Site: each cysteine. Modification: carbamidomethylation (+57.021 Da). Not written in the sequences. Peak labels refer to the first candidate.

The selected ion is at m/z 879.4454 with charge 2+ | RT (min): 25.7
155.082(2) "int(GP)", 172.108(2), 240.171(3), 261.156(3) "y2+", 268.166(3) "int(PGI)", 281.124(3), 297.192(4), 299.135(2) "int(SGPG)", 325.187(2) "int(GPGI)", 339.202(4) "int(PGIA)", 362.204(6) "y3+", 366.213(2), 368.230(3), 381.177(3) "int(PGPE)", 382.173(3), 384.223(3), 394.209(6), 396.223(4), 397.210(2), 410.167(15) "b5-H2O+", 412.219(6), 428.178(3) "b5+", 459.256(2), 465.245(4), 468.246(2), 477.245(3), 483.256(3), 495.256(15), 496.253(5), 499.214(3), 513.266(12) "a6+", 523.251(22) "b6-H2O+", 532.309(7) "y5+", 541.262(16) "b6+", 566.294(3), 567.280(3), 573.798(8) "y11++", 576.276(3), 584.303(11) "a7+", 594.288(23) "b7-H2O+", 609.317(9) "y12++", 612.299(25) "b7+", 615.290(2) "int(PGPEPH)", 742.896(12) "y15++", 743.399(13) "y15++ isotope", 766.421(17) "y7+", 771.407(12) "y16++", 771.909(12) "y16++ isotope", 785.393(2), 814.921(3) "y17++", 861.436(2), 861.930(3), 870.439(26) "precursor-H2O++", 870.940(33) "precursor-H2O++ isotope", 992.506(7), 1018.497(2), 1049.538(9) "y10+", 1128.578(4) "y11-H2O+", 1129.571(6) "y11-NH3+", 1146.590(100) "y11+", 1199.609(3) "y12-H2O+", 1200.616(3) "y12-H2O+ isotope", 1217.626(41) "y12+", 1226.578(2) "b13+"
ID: ESGPGIAPGPEPHGLTNK (prob. 0.99)
Elemental formula: C76H120N22O26
Theoretical neutral mass: 1756.8744 Da
Error: +1.0 ppm
Order not shown by the fragments: P4-G5, G9-E11, P12-H13, G14-L15, N17-K18

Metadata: The data were collected using HCD fragmentation. The sample consists of synthetic peptides.